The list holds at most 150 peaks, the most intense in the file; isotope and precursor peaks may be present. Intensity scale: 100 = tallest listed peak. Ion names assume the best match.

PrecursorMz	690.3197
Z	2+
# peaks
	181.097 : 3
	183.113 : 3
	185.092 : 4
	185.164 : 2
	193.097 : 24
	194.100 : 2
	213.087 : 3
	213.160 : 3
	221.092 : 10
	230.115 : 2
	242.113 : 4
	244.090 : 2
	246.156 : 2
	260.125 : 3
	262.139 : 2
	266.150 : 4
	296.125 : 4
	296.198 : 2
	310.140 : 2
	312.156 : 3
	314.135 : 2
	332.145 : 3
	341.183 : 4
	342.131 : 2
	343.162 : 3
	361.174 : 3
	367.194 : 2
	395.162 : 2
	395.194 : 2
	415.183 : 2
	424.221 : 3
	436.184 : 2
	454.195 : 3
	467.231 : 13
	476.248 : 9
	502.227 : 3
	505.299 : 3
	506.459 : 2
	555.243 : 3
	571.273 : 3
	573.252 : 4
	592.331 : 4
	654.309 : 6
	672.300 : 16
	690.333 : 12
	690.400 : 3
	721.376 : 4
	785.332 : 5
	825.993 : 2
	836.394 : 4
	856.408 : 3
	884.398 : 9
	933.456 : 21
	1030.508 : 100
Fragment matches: 505.299 -> y5, 592.331 -> y6, 721.376 -> y7, 836.394 -> y8, 933.456 -> y9, 467.231 -> y9^2, 1030.508 -> y10, 221.092 -> b2, 571.273 -> y11-H2O^2, 193.097 -> a2, 185.092 -> PD-CO internal, 213.087 -> PD internal, 242.113 -> STA-H2O internal, 260.125 -> STA internal, 310.140 -> PPD internal, 342.131 -> PDE internal, 194.100 -> a2 M+1
Leading candidate: GYEPPDESSTAVK
ID confidence: 99%
Runners-up: none in contention
Mass error: -0.3 ppm | Bonds covered: 7 of 12 | From protein: U2 snRNP component HSH155 (HSH155, P49955) | Protein positions: 105-117 | Protein's organism: Saccharomyces cerevisiae | Neutral mass: 1378.625 Da

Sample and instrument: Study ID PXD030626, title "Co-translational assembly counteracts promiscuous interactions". Sample species: Saccharomyces cerevisiae. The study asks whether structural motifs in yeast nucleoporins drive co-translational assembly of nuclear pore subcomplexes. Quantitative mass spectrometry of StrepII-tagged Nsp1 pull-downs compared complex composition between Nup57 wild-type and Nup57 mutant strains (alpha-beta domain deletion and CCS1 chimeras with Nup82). Strep-Tactin affinity pull-down eluates reduced (TCEP), alkylated (IAA), S-trap tryptic digestion, OASIS desalting; nano-LC C18 (50 cm) 90 min gradient, data-dependent HCD on Orbitrap Fusion Lumos. Conditions of this sample: material: affinity pull-down eluate. The digesting enzyme was trypsin. What were the spectra measured on? Orbitrap Fusion Lumos. Fragment m/z values are singly charged equivalents where a charge could be assigned, and as recorded otherwise.